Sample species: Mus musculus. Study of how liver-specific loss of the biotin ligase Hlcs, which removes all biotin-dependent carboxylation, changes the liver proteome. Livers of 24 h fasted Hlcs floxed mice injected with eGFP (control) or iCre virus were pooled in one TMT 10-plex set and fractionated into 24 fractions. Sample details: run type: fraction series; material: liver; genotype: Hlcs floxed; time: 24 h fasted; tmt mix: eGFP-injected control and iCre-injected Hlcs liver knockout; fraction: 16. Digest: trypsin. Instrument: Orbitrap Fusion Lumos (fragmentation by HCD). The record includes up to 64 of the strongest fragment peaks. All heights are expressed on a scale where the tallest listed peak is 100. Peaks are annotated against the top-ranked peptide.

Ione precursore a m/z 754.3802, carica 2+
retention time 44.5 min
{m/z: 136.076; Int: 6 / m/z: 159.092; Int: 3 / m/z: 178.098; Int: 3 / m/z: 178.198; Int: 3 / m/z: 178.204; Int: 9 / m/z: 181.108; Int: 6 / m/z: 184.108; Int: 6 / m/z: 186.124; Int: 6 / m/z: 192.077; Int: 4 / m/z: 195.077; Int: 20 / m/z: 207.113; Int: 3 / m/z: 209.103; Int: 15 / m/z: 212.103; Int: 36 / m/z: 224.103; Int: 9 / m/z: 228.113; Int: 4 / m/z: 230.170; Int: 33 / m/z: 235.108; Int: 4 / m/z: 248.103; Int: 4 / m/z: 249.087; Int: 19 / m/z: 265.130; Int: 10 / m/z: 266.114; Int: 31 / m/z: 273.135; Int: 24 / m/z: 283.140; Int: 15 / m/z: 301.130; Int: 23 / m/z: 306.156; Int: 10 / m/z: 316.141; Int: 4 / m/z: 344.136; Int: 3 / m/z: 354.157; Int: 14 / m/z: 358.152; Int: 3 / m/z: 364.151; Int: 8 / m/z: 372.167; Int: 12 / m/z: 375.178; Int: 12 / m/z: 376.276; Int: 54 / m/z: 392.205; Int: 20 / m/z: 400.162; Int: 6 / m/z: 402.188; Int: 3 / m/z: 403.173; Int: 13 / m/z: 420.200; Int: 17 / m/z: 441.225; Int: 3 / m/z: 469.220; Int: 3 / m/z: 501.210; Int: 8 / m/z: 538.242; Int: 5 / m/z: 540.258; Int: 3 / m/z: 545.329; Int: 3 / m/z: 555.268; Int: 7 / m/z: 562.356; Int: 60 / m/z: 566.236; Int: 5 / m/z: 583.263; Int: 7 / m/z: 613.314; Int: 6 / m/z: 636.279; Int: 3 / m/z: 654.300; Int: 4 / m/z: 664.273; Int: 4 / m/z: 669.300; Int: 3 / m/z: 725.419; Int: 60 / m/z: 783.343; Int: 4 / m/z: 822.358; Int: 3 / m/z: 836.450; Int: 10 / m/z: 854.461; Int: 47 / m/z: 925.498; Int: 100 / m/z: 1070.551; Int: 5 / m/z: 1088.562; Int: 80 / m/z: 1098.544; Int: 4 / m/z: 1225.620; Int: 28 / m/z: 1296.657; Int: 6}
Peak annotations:
Y immonium 136.08
W immonium 159.09
int(AH-CO) 181.11
a2 184.11
b2-NH3 195.08
int(YA-CO) 207.11
int(AH) 209.10
b2 212.10
whole tag 230.17
int(YA) 235.11
b3-H2O 265.13
b3-NH3 266.11
int(HY-CO) 273.14
b3 283.14
int(HY) 301.13
int(PAH) 306.16
int(YAE) 364.15
int(AHY) 372.17
y1 376.28
a4 392.21
b4-H2O 402.19
b4-NH3 403.17
b4 420.20
int(PAHY) 469.22
int(HYAE) 501.21
int(PAHYA) 540.26
y2-NH3 545.33
a5 555.27
y2 562.36
b5-NH3 566.24
b5 583.26
y7^2+ 613.31
b6 654.30
int(PAHYAE) 669.30
y3 725.42
b7 783.34
y4-H2O 836.45
y4 854.46
y5 925.50
y6-H2O 1070.55
y6 1088.56
y7 1225.62
y8 1296.66
ID: NPAHYAEYWK(+229.16) (high)
Modified residues: a TMT 6/10/11-plex tag on K10
Matched intensity: 87%
Bond coverage: 8 of 9
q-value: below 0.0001
Source protein: Enoyl-CoA delta isomerase 1, mitochondrial (Eci1, P42125)
Order not fixed by the main ion series: N1-P2